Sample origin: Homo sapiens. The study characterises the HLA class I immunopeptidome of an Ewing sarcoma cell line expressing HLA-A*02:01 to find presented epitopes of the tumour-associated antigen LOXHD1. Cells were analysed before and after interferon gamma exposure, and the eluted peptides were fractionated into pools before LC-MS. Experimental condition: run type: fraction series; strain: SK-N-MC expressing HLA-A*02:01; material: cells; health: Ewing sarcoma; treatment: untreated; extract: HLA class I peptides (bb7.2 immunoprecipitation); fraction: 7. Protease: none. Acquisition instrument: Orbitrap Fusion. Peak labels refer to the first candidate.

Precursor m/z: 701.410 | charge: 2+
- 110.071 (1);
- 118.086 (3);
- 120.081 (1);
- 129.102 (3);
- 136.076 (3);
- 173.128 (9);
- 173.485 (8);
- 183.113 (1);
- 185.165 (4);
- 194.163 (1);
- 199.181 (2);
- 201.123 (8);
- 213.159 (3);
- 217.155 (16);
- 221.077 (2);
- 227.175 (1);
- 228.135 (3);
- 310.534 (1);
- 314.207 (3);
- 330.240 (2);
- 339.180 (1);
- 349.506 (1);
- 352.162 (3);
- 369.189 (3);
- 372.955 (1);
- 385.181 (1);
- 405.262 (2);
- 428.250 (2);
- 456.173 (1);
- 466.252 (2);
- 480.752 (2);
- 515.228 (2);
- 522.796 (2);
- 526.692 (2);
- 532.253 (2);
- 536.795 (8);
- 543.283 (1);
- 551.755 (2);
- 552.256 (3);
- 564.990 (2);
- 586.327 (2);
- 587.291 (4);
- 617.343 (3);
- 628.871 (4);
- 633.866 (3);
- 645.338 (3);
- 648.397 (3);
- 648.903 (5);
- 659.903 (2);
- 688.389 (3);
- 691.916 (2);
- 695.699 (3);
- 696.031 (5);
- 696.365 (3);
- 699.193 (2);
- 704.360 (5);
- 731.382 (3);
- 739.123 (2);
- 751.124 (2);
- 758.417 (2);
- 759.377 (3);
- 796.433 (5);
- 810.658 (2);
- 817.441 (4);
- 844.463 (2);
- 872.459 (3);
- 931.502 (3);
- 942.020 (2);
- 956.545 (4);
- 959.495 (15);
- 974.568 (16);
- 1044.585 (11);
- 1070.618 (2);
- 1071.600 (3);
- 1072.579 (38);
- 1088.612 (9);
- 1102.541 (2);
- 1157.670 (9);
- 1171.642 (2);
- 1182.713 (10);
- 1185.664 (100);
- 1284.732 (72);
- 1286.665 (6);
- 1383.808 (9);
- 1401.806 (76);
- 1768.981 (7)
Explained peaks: b10 = 1185.664, prec = 1401.806, b11 = 1284.732, b9 = 1072.579, y2 = 217.155, y8 = 974.568, b8 = 959.495, a9 = 1044.585, y9 = 1088.612, a10 = 1157.670, a2 = 173.128, b9++ = 536.795, b2 = 201.123, b7 = 796.433, int. IV-CO = 185.165, a8 = 931.502, int. IN = 228.135, int. PDR = 369.189, int. PDRYI = 645.338, y1 = 118.086, int. IV = 213.159, imm(Y) = 136.076, b11-H2O++ = 633.866, b3 = 314.207, int. PDRY = 532.253, y3 = 330.240, b4 = 428.250, int. PDRYII = 758.417, int. LI-CO = 199.181, int. LI = 227.175, b2-H2O = 183.113
Interpretation: SLINPDRYIIVV
Estimated confidence: 0.99
Close rivals: none in contention
Formula: C65H108N16O18
Theoretical neutral mass: 1400.8028 Da
Backbone bonds with an ion: 8 of 11
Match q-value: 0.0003
From protein: ATP-binding cassette sub-family E member 1 (ABCE1, P61221)
Protein's organism: Homo sapiens
Observed mass: 1400.805 Da
Residues whose order the peaks leave open: S1-L2, P5-R7